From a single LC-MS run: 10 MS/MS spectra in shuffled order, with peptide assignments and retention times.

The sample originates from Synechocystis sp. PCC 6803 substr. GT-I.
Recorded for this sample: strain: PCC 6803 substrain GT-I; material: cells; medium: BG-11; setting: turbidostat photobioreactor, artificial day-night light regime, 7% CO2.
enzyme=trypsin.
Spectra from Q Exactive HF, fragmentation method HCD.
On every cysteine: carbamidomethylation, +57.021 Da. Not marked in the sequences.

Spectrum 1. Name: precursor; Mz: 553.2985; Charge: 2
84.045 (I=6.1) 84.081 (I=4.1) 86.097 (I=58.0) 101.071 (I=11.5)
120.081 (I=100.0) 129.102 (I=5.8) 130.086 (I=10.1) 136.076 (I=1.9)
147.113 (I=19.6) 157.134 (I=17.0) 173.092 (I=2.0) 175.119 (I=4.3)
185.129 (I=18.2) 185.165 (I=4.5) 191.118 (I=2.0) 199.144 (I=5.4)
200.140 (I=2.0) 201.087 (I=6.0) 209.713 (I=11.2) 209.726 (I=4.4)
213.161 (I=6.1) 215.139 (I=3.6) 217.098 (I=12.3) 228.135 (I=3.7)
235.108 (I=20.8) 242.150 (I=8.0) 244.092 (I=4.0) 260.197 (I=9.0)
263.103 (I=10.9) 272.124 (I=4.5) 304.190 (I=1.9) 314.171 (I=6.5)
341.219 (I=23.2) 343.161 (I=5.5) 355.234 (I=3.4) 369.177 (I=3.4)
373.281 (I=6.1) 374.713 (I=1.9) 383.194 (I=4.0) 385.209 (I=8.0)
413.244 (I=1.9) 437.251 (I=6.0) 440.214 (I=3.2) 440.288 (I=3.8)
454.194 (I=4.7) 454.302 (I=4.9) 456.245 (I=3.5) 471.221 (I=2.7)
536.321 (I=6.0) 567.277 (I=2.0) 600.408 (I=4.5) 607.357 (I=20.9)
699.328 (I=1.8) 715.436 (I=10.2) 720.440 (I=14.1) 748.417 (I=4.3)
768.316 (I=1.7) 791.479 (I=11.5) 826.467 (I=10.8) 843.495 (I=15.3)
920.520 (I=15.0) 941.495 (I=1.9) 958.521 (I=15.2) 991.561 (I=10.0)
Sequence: FDQN[+0.9840]NLLIK, probability 0.95
Interpreted peaks:
84.045: Imm-Q-NH3
84.081: Imm-K-NH3
86.097: Imm-L/I
101.071: Imm-Q
120.081: Imm-F
129.102: y_1-H2O
130.086: y_1-NH3
147.113: y_1
200.140: int(NL-CO)
228.135: int(NL)
235.108: a_2
244.092: int(DQ)
260.197: y_2
263.103: b_2
341.219: int(NLL)
343.161: int(N[+0.9840]NL)
373.281: y_3
454.302: int(NLLI)
456.245: int(N[+0.9840]NLL)
471.221: int(QN[+0.9840]NL)
600.408: y_5
715.436: y_6
826.467: y_7-NH3
843.495: y_7
941.495: y_8-NH3
958.521: y_8
RT: 42.4 min

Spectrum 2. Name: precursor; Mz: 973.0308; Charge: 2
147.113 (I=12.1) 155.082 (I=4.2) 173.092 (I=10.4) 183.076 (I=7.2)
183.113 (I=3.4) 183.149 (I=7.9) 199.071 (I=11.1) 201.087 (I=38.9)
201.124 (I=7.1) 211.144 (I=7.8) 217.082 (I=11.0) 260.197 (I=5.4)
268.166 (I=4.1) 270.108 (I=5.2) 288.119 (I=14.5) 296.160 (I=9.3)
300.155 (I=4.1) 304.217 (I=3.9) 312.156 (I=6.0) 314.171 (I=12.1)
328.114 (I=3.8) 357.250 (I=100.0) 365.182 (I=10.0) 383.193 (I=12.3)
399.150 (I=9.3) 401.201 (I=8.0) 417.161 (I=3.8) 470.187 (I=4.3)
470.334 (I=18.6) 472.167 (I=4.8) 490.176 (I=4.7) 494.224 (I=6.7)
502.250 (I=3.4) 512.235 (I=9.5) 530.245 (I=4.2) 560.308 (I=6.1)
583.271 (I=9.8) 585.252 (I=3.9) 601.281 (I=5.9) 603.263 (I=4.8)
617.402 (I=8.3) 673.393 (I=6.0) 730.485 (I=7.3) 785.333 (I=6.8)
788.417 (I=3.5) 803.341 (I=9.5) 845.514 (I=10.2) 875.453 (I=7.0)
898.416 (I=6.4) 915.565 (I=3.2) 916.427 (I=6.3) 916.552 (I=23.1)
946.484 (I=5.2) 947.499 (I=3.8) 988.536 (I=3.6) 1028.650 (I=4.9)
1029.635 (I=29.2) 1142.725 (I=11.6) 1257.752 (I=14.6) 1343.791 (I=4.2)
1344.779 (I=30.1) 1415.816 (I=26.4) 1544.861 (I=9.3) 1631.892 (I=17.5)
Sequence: EALSEASDIIAN[+0.9840]LFIPLK, probability 0.99
Interpreted peaks:
147.113: y_1
173.092: a_2
183.076: b_2-H2O
183.113: int(LS-H2O)
183.149: int(IP-CO)
199.071: int(SE-H2O)
201.087: b_2
201.124: int(LS)
211.144: int(IP)
217.082: int(SE)
260.197: y_2
270.108: int(SEA-H2O)
288.119: int(SEA)
296.160: b_3-H2O
300.155: int(IAN[+0.9840])
314.171: b_3
357.250: y_3
383.193: b_4-H2O
401.201: b_4
470.334: y_4
502.250: a_5
512.235: b_5-H2O
530.245: b_5
583.271: b_6-H2O
601.281: b_6
617.402: y_5
730.485: y_6
785.333: b_8-H2O
803.341: b_8
845.514: y_7
898.416: b_9-H2O
916.427: b_9
916.552: y_8
1029.635: y_9
1142.725: y_10
1257.752: y_11
1344.779: y_12
1415.816: y_13
1544.861: y_14
1631.892: y_15
RT: 79.7 min

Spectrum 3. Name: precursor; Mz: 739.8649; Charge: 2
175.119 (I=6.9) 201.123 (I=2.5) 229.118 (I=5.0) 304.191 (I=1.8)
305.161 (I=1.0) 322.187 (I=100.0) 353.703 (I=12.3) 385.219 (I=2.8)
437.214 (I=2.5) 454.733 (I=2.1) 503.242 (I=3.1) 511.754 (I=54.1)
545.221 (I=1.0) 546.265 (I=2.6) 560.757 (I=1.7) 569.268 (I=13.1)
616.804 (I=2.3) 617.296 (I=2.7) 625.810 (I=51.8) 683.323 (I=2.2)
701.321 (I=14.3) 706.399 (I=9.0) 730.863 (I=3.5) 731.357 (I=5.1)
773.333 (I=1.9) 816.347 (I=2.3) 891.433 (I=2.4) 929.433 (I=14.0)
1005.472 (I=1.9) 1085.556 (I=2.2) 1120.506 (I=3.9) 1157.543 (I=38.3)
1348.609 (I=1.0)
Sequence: IDLN[+0.9840]NSDIRDFR, probability 0.98
Interpreted peaks:
175.119: y_1
201.123: a_2
229.118: b_2
305.161: y_2-NH3
322.187: y_2
385.219: int(DIR)
437.214: y_3
454.733: y_7^2+
503.242: y_8-NH3^2+
511.754: y_8^2+
560.757: y_9-NH3^2+
569.268: y_9^2+
616.804: y_10-H2O^2+
617.296: y_10-NH3^2+
625.810: y_10^2+
683.323: y_11^2+
706.399: y_5
730.863: prec-H2O^2+
731.357: prec-NH3^2+
773.333: b_7
891.433: y_7-NH3
1005.472: y_8-NH3
1120.506: y_9-NH3
1157.543: b_10
1348.609: y_11-NH3
RT: 39.0 min

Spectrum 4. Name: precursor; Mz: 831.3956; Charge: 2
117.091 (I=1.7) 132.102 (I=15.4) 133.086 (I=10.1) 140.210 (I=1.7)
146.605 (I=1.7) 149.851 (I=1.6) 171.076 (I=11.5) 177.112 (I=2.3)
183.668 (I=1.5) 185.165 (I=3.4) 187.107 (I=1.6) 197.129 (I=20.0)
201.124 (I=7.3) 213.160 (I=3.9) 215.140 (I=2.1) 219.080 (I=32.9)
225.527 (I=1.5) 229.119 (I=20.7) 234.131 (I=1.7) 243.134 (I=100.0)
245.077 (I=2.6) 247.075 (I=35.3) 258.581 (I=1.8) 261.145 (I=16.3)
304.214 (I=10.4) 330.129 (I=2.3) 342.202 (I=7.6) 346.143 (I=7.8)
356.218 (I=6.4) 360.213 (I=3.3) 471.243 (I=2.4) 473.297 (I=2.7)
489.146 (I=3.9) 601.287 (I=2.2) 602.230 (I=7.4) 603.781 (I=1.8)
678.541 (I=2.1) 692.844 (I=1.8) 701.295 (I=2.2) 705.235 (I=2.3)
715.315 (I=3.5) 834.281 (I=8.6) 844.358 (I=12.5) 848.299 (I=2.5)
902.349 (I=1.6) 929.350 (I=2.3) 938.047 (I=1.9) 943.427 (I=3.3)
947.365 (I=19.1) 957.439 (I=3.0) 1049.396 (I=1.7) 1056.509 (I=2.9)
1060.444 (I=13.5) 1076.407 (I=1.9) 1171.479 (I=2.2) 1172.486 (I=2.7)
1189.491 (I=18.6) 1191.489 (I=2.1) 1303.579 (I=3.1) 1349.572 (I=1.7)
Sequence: DMVDDEELLELVEL, probability 0.99
Interpreted peaks:
132.102: y_1
185.165: int(LV-CO)
201.124: int(VE-CO)
213.160: int(LV)
219.080: a_2
229.119: int(VE)
243.134: y_2-H2O
245.077: int(DE)
247.075: b_2
261.145: y_2
330.129: int(VDD)
342.202: y_3-H2O
346.143: b_3
356.218: int(ELL)
360.213: y_3
471.243: int(ELVE)
473.297: y_4
489.146: int(DDEE)
705.235: b_6
834.281: b_7
929.350: b_8-H2O
947.365: b_8
1060.444: b_9
1171.479: b_10-H2O
1172.486: b_10-H2O isotope
1189.491: b_10
RT: 92.0 min

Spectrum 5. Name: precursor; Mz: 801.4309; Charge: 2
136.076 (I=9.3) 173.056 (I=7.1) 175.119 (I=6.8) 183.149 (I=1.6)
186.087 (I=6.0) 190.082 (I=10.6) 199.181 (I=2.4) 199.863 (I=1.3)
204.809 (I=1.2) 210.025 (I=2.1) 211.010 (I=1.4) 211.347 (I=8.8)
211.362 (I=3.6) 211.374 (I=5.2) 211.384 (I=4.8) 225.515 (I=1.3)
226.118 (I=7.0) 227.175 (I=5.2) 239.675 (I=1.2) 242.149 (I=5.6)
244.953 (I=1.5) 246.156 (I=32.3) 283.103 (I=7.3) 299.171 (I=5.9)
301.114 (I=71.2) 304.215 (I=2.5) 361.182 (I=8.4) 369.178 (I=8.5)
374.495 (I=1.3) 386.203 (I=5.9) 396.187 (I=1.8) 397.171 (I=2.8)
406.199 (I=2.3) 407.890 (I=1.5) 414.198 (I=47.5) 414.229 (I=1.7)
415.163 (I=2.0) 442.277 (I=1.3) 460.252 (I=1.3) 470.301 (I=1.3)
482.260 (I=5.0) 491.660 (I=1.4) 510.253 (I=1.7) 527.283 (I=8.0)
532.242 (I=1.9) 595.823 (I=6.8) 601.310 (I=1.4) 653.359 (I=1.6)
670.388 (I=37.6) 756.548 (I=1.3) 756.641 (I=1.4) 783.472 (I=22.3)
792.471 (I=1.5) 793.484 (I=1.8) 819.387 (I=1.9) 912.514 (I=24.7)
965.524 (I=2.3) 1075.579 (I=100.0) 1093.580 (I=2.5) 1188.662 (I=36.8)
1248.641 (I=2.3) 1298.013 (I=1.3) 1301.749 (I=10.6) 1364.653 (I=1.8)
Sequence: DGQLIYELPLVN[+0.9840]AR, probability 0.99
Interpreted peaks:
136.076: Imm-Y
173.056: b_2
175.119: y_1
186.087: int(GQ)
199.181: int(LI-CO)
227.175: int(LI)
242.149: int(QL)
246.156: y_2
283.103: b_3-H2O
299.171: int(GQL)
301.114: b_3
361.182: y_3
386.203: a_4
396.187: b_4-H2O
397.171: b_4-NH3
406.199: int(IYE)
414.198: b_4
460.252: y_4
510.253: b_5-NH3
527.283: b_5
653.359: y_6-NH3
670.388: y_6
783.472: y_7
819.387: b_7
912.514: y_8
1075.579: y_9
1188.662: y_10
1301.749: y_11
RT: 62.4 min

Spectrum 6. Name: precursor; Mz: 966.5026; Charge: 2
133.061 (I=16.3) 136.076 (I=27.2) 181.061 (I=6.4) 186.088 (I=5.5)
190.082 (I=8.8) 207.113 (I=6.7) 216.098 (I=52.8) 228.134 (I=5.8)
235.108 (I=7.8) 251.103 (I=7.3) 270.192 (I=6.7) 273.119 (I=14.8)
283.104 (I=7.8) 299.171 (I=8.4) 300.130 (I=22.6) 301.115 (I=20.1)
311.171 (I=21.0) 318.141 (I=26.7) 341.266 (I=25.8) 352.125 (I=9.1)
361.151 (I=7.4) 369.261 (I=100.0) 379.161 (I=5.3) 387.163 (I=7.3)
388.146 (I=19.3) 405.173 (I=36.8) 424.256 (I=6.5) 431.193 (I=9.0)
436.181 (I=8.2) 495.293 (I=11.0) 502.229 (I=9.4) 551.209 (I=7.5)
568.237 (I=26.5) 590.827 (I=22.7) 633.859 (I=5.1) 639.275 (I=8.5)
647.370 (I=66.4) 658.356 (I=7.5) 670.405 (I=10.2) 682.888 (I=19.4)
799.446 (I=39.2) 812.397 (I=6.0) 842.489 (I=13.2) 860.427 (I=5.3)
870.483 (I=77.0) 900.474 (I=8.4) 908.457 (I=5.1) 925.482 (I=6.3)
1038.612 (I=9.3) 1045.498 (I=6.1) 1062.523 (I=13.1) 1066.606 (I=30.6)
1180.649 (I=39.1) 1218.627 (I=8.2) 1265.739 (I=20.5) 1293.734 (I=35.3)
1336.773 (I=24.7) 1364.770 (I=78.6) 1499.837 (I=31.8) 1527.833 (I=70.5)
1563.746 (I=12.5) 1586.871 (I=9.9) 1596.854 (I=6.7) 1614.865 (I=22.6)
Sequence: RLVPGFEAPVNLAYSQGN, probability 0.99
Interpreted peaks:
133.061: y_1
136.076: Imm-Y
186.088: int(QG)
190.082: y_2
207.113: int(AY-CO)
216.098: int(SQ)
228.134: int(NL)
235.108: int(AY)
251.103: int(YS)
270.192: b_2
273.119: int(SQG)
299.171: int(NLA)
300.130: y_3-H2O
301.115: y_3-NH3
311.171: int(PVN)
318.141: y_3
341.266: a_3
361.151: int(YSQ-H2O)
369.261: b_3
379.161: int(YSQ)
387.163: y_4-H2O
388.146: y_4-NH3
405.173: y_4
424.256: int(PVNL)
431.193: int(PGFE)
436.181: int(YSQG)
495.293: int(PVNLA)
502.229: int(PGFEA)
551.209: y_5-NH3
568.237: y_5
590.827: b_11^2+
639.275: y_6
647.370: b_12^2+
658.356: int(PVNLAY)
670.405: b_6
682.888: b_13^2+
799.446: b_7
842.489: a_8
870.483: b_8
900.474: b_17^2+
1038.612: a_10
1045.498: y_10-NH3
1062.523: y_10
1066.606: b_10
1180.649: b_11
1265.739: a_12
1293.734: b_12
1336.773: a_13
1364.770: b_13
1499.837: a_14
1527.833: b_14
1563.746: y_15
1586.871: a_15
1596.854: b_15-H2O
1614.865: b_15
RT: 52.1 min

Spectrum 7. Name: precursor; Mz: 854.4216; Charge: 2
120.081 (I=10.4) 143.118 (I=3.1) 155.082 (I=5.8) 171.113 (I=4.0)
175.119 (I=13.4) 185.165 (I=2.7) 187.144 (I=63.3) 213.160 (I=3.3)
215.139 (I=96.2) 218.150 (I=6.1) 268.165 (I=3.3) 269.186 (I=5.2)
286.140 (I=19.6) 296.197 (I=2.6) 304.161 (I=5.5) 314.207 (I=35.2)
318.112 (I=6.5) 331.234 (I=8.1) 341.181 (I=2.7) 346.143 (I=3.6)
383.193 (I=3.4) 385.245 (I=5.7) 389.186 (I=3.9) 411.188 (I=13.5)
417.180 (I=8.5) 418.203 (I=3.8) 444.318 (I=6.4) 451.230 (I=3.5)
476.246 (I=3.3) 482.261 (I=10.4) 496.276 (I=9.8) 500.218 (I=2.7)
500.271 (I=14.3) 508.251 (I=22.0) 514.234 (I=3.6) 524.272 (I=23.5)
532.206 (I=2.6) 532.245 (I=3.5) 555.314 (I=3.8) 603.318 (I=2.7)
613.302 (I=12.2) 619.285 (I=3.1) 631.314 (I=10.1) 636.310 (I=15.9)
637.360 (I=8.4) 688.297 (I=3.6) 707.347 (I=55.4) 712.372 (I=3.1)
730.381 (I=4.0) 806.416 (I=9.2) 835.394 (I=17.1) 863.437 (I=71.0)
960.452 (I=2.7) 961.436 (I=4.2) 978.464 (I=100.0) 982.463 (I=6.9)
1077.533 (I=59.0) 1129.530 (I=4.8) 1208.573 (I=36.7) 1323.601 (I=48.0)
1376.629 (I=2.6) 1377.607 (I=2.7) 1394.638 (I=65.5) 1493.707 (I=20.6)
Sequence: TLVAN[+0.9840]MVDGVAQGFER, probability 0.99
Interpreted peaks:
120.081: Imm-F
143.118: int(VA-CO)
171.113: int(VA)
175.119: y_1
185.165: int(LV-CO)
187.144: a_2
213.160: int(LV)
215.139: b_2
286.140: int(VAN[+0.9840])
296.197: b_3-H2O
304.161: y_2
314.207: b_3
318.112: int(AN[+0.9840]M)
346.143: int(N[+0.9840]MV)
385.245: b_4
417.180: int(VAN[+0.9840]M)
451.230: y_3
482.261: b_5-H2O
500.271: b_5
508.251: y_4
603.318: a_6
613.302: b_6-H2O
619.285: y_5-NH3
631.314: b_6
636.310: y_5
707.347: y_6
712.372: b_7-H2O
730.381: b_7
806.416: y_7
863.437: y_8
960.452: y_9-H2O
961.436: y_9-NH3
978.464: y_9
1077.533: y_10
1208.573: y_11
1323.601: y_12
1376.629: y_13-H2O
1377.607: y_13-NH3
1394.638: y_13
1493.707: y_14
RT: 59.7 min

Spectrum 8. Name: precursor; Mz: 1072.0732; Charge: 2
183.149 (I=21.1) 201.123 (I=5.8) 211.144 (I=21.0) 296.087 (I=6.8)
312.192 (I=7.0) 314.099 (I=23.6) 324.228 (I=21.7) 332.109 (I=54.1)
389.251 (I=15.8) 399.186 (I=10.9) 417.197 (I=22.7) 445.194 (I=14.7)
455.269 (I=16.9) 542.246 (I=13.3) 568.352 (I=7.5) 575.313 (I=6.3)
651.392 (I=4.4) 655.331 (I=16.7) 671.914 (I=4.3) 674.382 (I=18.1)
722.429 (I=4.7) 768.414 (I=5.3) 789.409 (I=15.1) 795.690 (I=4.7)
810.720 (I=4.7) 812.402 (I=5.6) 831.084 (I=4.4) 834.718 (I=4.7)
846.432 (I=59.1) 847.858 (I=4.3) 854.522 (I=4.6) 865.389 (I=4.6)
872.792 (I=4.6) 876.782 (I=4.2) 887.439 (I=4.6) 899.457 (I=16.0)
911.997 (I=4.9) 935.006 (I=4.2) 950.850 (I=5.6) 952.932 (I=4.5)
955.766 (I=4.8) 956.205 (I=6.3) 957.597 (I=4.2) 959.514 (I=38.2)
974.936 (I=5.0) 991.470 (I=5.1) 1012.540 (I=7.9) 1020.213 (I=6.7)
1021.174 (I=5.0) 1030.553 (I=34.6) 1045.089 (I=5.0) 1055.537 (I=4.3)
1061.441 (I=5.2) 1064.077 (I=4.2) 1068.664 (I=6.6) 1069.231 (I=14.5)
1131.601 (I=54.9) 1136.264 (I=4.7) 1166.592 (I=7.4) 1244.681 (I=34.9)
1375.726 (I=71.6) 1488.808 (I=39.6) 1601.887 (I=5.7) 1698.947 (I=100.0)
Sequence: ESDIPIIMLTALGDVADRIT, probability 0.99
Interpreted peaks:
183.149: int(IP-CO)
211.144: int(IP)
314.099: b_3-H2O
324.228: int(IPI)
332.109: b_3
389.251: y_3
417.197: a_4
445.194: b_4
455.269: int(PIIM)
542.246: b_5
568.352: int(PIIML)
575.313: y_5
655.331: b_6
674.382: y_6
768.414: b_7
789.409: y_7
846.432: y_8
899.457: b_8
959.514: y_9
1012.540: b_9
1030.553: y_10
1131.601: y_11
1244.681: y_12
1375.726: y_13
1488.808: y_14
1601.887: y_15
1698.947: y_16
RT: 82.6 min

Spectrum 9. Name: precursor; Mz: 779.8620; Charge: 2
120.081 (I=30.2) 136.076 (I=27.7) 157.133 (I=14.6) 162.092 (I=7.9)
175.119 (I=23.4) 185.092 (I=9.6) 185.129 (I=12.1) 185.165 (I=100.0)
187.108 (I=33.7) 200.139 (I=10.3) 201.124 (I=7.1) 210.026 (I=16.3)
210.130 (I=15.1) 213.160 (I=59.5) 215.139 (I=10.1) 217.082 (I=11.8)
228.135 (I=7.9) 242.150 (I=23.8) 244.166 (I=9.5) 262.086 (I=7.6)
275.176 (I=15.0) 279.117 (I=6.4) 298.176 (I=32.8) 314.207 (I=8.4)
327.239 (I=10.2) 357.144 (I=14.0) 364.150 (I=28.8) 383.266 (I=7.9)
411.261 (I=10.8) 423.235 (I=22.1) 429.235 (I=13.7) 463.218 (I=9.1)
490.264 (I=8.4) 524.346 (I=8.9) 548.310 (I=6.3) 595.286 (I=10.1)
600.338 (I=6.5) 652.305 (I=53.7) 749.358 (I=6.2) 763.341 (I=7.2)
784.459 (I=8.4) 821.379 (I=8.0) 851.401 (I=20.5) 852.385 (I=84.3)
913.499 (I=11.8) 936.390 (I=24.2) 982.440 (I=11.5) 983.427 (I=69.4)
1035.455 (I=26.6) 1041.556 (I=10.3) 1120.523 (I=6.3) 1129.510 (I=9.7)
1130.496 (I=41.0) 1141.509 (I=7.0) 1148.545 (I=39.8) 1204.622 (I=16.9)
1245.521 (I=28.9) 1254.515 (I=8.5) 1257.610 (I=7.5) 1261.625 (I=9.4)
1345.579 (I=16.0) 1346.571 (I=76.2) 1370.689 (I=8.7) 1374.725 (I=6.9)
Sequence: VITDFMAQ[+0.9840]GGDFTR, probability 0.95
Interpreted peaks:
120.081: Imm-F
175.119: y_1
185.165: a_2
213.160: b_2
215.139: int(IT)
217.082: int(TD)
279.117: int(FM)
314.207: b_3
364.150: int(TDF)
423.235: y_3
429.235: b_4
595.286: y_5
652.305: y_6
763.341: y_7-H2O
852.385: y_8
983.427: y_9
1130.496: y_10
1245.521: y_11
1346.571: y_12
RT: 50.2 min

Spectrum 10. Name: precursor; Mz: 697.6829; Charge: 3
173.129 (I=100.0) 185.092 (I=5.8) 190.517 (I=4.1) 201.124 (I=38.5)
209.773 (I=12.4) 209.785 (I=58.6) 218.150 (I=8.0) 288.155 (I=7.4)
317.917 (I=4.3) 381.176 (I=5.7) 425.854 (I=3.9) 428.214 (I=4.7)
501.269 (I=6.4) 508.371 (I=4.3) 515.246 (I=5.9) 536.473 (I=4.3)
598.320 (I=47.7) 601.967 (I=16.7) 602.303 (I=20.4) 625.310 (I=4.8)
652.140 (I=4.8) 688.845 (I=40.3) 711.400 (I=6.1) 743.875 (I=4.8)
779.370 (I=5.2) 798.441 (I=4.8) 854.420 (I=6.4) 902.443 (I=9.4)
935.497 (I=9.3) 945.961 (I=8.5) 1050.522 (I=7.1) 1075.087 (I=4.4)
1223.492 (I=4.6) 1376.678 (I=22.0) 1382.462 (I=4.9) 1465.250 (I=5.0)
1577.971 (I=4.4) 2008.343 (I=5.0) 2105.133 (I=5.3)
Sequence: TVSPTTQPQTN[+0.9840]HSLPPADAK, probability 0.95
Interpreted peaks:
173.129: a_2
185.092: int(SP)
201.124: b_2
218.150: y_2
288.155: b_3
381.176: int(PPAD)
428.214: int(PTTQ)
501.269: y_5
598.320: y_6
601.967: y_17^3+
602.303: y_17^3+ isotope
688.845: y_13^2+
711.400: y_7
743.875: y_14-H2O^2+
798.441: y_8
902.443: y_17^2+
935.497: y_9
945.961: y_18^2+
1050.522: y_10
1376.678: y_13
RT: 25.6 min